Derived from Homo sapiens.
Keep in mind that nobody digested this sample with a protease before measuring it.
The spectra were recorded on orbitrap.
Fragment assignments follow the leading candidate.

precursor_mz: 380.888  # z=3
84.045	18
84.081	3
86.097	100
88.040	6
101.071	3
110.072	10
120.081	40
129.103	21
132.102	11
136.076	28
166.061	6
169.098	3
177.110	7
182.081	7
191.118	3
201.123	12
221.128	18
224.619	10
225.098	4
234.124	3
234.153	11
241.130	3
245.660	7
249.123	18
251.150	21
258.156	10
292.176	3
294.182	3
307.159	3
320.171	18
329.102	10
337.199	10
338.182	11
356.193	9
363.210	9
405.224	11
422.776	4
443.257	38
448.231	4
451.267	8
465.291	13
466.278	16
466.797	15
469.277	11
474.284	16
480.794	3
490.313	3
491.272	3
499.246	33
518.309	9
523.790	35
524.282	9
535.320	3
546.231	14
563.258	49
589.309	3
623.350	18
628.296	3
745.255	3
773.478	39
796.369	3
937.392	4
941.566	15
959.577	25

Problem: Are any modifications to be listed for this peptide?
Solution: Modifications to report: none.

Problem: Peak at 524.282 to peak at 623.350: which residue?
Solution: Measured gap 99.068 versus residue mass 99.068: a match to valine (V).

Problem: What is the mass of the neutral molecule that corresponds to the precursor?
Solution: 1139.642 Da. Working: subtract the proton mass 1.00728 from the m/z, then multiply by 3.

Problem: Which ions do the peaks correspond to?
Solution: 182.081 = y1 +Y | 524.282 = y4 +RVS | 623.350 = y5 +V | 258.156 = b2 +TR | 405.224 = b3 +F | 518.309 = b4 +L | 773.478 = b6 +VR | 959.577 = b8 +VS | 241.130 = b2-NH3 | 941.566 = b8-H2O | 490.313 = a4 | 86.097 = L/I immonium | 120.081 = F immonium | 136.076 = Y immonium

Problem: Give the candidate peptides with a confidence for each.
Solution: TRFLVRVSY
Assignment confidence: very strong

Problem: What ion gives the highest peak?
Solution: What appears at m/z 86.097 is L/I immonium, namely the immonium ion of leucine or isoleucine.